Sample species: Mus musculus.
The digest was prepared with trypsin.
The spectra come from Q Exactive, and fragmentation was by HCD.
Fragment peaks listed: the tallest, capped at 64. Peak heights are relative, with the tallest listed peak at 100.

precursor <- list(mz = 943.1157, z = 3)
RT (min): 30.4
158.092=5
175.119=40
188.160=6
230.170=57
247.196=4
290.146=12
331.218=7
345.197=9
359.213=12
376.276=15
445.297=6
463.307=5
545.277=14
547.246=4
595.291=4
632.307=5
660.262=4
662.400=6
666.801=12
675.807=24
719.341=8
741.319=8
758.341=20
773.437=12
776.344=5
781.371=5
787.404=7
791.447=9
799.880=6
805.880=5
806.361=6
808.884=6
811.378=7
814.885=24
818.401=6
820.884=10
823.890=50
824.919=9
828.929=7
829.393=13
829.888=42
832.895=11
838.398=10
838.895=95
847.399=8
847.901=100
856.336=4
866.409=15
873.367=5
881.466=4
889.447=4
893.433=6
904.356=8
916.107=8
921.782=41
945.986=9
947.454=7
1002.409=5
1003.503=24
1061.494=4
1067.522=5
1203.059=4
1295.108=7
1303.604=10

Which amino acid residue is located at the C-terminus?
R (arginine).

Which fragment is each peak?
  175.119 y1
  290.146 y2
  547.246 y4
  359.213 b1
  545.277 b3
  632.307 b4
  719.341 b5
  818.401 b6
  947.454 b7
  1061.494 b8
  824.919 b11 2+
  881.466 b12 2+
  945.986 b13 2+
  1003.503 b14 2+
  1067.522 b15 2+
  158.092 y1-NH3
  758.341 y6-CH4SO
  873.367 y7-CH4SO
  1002.409 y8-CH4SO
  331.218 a1
  921.782 precursor-CH4SO 3+
  230.170 whole tag

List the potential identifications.
(+229.16)-EGESSVENETK(+229.16)LEDQM(+15.99)QEDR - confident

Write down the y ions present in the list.
y1, y2 and y4.

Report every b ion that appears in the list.
b1, b3, b4, b5, b6, b7, b8, b11, b12, b13, b14 and b15.